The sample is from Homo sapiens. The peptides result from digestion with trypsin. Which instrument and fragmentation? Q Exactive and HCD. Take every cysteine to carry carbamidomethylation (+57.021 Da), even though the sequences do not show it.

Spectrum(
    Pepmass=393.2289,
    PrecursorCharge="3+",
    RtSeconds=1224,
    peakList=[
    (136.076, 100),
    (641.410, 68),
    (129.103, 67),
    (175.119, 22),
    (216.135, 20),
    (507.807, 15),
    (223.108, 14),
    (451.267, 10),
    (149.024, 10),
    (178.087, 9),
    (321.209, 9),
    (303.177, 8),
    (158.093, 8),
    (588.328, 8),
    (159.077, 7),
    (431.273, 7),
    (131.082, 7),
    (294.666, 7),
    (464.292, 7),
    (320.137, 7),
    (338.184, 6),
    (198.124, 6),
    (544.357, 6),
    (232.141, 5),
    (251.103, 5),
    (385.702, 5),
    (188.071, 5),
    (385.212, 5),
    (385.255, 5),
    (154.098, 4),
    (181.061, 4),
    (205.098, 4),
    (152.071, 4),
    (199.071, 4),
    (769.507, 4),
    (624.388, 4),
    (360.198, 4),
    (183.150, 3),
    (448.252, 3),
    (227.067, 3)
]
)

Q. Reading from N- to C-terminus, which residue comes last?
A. The residue is arginine (R).

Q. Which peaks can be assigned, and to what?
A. 175.119 = y1 +R, 303.177 = y3 +GA, 431.273 = y4 +K, 544.357 = y5 +L, 641.410 = y6 +P, 321.209 = y6(2+), 769.507 = y7 +K, 385.255 = y7(2+), 464.292 = y9(2+) +AS, 507.807 = y10(2+) +S, 251.103 = b2 +YS, 158.093 = y1-NH3, 624.388 = y6-NH3, 223.108 = a2, 131.082 = internal-SA-CO, 159.077 = internal-SA, 198.124 = internal-SK-H2O, 216.135 = internal-SK, 136.076 = imm Y

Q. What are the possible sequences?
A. YSASKPLKGAR [99%]

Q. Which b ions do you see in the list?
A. b2.